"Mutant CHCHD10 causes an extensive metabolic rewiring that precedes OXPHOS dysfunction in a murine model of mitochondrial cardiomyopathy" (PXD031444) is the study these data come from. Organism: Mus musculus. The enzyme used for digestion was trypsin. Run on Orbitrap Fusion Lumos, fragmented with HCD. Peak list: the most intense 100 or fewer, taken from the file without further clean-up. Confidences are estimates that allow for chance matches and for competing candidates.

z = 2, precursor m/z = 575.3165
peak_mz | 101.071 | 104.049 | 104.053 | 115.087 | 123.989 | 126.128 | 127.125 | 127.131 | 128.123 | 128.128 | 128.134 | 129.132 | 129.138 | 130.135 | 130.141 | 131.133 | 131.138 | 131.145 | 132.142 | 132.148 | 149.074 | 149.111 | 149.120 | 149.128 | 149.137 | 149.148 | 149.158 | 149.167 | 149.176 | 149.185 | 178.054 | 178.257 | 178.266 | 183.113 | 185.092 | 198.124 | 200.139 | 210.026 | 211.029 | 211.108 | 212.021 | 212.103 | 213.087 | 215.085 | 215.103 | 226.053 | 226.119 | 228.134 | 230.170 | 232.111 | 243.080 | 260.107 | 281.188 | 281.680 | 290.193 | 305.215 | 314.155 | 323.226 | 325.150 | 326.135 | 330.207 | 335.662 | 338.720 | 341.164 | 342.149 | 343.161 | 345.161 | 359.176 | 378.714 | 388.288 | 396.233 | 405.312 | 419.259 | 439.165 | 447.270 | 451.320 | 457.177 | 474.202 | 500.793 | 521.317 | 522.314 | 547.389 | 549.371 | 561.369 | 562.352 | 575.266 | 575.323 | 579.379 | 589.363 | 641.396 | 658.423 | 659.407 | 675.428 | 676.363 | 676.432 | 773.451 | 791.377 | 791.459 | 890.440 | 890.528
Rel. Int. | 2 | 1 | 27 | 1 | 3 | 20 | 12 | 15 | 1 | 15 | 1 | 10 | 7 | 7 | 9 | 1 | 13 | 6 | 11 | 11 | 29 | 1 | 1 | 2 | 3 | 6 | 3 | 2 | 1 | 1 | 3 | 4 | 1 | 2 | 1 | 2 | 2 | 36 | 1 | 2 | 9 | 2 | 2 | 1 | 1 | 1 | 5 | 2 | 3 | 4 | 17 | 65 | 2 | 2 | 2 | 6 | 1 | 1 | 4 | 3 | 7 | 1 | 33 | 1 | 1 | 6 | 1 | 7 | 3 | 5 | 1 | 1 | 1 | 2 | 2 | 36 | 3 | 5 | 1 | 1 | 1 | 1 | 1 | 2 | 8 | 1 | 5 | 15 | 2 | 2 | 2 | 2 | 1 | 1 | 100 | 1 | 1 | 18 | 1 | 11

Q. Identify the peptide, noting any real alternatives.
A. MQVDPQK[+304.2071]
Chance of being right: 0.99
Lower-ranked matches: none

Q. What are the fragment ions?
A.
- 451.320: y1
- 579.379: y2
- 676.432: y3
- 791.459: y4
- 396.233: y4^2+
- 890.528: y5
- 260.107: b2
- 359.176: b3
- 474.202: b4
- 561.369: y2-H2O
- 562.352: y2-NH3
- 658.423: y3-H2O
- 659.407: y3-NH3
- 773.451: y4-H2O
- 500.793: y6-H2O^2+
- 243.080: b2-NH3
- 341.164: b3-H2O
- 342.149: b3-NH3
- 457.177: b4-NH3
- 232.111: a2
- 185.092: int DP-CO
- 198.124: int PQ-CO
- 200.139: int QV-CO
- 213.087: int DP
- 215.103: int VD
- 226.119: int PQ
- 228.134: int QV
- 343.161: int QVD
- 101.071: imm Q
- 104.053: imm M
- 305.215: tag ion
- 126.128: reporter ion
- 127.125: reporter ion
- 127.131: reporter ion
- 128.123: reporter ion
- 128.128: reporter ion
- 128.134: reporter ion
- 129.132: reporter ion
- 129.138: reporter ion
- 130.135: reporter ion
- 130.141: reporter ion
- 131.133: reporter ion
- 131.138: reporter ion
- 131.145: reporter ion
- 132.142: reporter ion
- 132.148: reporter ion

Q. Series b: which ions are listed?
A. b2, b3 and b4.

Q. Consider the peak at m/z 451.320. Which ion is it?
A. The signal at m/z 451.320 is annotated y1: the last residue (K), charge 1+.